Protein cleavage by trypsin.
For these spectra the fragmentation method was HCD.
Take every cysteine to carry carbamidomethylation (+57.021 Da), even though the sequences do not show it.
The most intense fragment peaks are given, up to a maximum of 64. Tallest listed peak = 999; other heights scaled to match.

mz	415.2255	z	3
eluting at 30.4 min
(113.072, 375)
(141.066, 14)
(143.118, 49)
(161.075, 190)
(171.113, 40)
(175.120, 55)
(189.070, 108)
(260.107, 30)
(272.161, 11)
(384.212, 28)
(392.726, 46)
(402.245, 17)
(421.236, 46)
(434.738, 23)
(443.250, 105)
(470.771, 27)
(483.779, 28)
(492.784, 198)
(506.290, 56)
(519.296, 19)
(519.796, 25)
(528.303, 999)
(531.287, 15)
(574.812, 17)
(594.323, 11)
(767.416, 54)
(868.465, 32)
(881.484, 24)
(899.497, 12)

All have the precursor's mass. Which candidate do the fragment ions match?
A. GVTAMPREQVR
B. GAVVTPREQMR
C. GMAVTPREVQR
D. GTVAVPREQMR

Answer: C (GMAVTPREVQR).

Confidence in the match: 99%
Peak identities:
175.120  y1
402.245  y3
531.287  y4
392.726  y6 2+
443.250  y7 2+
492.784  y8 2+
528.303  y9 2+
189.070  b2
260.107  b3
767.416  y6-NH3
384.212  y6-NH3 2+
868.465  y7-NH3
434.738  y7-NH3 2+
483.779  y8-H2O 2+
519.296  y9-H2O 2+
161.075  a2
143.118  int AV-CO
171.113  int AV
272.161  int AVT
519.796  y9-H2O 2+ iso1